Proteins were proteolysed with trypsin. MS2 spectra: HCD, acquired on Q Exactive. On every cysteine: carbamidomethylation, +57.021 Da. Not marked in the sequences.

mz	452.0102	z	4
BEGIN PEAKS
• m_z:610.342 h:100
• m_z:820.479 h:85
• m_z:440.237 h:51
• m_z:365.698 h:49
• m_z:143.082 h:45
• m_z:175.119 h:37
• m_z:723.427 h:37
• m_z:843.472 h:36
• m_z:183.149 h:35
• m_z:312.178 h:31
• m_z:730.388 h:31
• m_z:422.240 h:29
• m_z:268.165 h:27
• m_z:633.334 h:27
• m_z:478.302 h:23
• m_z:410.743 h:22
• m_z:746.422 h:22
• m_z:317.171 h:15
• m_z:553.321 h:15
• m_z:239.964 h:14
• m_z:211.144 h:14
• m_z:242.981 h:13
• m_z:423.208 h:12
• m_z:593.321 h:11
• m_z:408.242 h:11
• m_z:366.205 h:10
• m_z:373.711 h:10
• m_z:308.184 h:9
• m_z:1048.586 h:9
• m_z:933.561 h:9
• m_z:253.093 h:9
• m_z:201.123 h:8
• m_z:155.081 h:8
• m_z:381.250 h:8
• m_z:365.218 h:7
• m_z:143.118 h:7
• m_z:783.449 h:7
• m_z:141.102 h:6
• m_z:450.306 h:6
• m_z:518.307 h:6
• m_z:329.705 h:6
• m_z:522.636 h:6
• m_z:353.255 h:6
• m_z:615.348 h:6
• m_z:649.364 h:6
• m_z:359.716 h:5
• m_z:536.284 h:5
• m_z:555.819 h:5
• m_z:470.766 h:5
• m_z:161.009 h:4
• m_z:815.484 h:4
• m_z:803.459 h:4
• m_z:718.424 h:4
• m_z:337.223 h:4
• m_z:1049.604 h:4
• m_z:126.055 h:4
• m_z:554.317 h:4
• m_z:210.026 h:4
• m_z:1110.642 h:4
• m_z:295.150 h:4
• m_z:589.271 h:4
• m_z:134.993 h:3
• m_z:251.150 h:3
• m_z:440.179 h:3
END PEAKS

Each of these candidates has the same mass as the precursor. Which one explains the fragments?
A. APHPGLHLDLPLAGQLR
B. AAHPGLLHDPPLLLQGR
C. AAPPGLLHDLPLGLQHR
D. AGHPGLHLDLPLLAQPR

(C)

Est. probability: 0.99
Labelled peaks:
610.342	y5
820.479	y7
440.237	y3
143.082	b2
175.119	y1
723.427	y6
183.149	internal LP-28
312.178	y2
268.165	internal PGL
633.334	internal PGLLHD
478.302	internal PPGLL
410.743	y7^2
553.321	y4
211.144	internal LP
423.208	y3-17
1048.586	y9
933.561	y8
253.093	internal HD
155.081	internal PG
381.250	internal PGLL
365.218	internal PPGL
783.449	y14^2
518.307	internal PGLLH
522.636	y14^3
803.459	y7-17
295.150	y2-17
251.150	internal LH